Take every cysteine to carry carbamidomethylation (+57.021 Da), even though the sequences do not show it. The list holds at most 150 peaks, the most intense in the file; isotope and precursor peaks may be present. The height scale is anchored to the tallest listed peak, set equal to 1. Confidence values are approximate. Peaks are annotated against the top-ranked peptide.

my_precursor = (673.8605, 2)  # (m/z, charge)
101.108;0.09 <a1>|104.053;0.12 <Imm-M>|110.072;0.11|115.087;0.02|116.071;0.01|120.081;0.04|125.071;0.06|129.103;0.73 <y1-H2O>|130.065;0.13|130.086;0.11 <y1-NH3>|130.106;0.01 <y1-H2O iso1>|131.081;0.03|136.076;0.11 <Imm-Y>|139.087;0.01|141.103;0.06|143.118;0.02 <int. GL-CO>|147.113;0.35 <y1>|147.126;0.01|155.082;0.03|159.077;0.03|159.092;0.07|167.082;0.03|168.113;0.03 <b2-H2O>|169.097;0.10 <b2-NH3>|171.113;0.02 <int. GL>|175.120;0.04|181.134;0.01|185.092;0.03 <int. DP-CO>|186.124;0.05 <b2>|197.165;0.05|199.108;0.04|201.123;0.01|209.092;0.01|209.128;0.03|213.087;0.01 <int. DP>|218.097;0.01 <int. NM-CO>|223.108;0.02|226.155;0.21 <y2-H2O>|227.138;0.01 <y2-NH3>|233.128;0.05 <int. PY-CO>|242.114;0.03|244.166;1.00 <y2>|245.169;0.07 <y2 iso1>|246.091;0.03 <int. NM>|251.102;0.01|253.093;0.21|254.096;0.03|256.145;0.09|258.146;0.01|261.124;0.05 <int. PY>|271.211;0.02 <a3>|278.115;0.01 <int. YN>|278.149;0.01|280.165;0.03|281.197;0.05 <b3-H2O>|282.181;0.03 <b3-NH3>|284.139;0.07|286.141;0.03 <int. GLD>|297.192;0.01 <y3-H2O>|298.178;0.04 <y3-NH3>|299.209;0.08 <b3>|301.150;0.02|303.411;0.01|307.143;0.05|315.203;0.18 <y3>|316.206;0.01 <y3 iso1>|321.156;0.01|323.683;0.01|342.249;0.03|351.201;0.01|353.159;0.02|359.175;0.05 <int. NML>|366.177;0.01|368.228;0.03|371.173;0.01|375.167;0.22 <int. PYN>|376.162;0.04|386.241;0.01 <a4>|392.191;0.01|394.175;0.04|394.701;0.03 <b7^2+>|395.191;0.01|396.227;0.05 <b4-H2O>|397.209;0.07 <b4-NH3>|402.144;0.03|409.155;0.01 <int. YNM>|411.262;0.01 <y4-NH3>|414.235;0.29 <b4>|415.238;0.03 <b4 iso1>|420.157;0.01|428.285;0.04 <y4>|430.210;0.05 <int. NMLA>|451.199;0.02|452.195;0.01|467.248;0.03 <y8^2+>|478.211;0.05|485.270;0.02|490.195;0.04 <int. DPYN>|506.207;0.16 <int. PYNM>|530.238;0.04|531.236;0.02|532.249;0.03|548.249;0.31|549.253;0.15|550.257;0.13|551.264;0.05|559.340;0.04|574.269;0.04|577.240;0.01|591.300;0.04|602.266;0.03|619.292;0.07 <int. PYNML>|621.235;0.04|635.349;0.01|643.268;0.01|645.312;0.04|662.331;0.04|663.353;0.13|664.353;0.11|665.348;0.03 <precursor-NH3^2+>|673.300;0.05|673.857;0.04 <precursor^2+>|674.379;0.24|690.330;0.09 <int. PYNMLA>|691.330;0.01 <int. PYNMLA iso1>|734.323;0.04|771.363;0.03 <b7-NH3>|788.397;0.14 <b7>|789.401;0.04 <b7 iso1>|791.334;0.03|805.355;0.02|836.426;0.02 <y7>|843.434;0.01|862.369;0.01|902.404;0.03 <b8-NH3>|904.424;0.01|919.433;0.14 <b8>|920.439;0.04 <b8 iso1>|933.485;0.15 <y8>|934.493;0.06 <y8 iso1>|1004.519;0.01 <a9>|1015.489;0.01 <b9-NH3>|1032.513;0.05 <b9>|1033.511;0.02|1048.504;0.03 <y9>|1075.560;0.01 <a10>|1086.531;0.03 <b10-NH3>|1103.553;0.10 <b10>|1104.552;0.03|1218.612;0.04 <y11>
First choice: KGLDPYNMLAPK (almost certain, 99%)
Formula: C61H99N15O17S
Mass error: +0.0 ppm
Backbone bonds with an ion: 10 of 11
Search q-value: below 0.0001
Protein: Cytochrome c oxidase subunit 5B, mitochondrial (COX5B, A0ABI7XUB4)
Organism: Felis catus
Observed mass: 1345.706 Da
Order not fixed by the main ion series: Y6-N7
Probable second peptide in the scan: HDPSLLPWSASYDPGSCK, charge 3, m/z 672.97; its peaks: b2 253.093, y2 307.143, y3 394.175, y4 451.199, y5 548.249, b9 1033.511, b10 1104.552

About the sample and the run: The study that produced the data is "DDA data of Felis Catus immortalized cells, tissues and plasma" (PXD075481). The biological source of the sample is Felis catus. Sample conditions: material: brain tissue; health: healthy. Digestion was done with trypsin. The measurements used Q Exactive HF as the mass spectrometer and HCD for fragmentation.